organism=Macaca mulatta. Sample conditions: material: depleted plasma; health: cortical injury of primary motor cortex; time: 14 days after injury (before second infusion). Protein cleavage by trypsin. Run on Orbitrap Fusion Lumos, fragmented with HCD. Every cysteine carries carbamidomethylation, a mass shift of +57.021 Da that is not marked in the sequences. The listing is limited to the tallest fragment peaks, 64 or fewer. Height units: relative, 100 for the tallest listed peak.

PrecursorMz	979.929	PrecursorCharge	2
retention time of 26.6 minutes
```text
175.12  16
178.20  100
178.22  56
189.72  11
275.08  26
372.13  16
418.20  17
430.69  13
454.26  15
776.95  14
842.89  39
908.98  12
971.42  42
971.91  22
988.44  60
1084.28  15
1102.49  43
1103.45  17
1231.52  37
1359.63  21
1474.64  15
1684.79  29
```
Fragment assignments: 175.12 [y1 +R], 418.20 [y3 +QD], 988.44 [y8], 1102.49 [y9 +N], 1231.52 [y10 +E], 1359.63 [y11 +K], 1474.64 [y12 +D], 1684.79 [y14 +PL], 842.89 [y14^2+], 275.08 [b2 +NC], 372.13 [b3 +P], 971.42 [b8], 454.26 [internal PLDK]
Sequence: NCPLDKENPTQEDQDR, probability 0.99
PTMs: only the fixed ones; Calculated mass: 1957.8436 Da; Explained intensity: 59%; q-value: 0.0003; Neutral mass: 1957.843 Da; Residues the ladder does not order: N1-C2, P9-D13, Q14-D15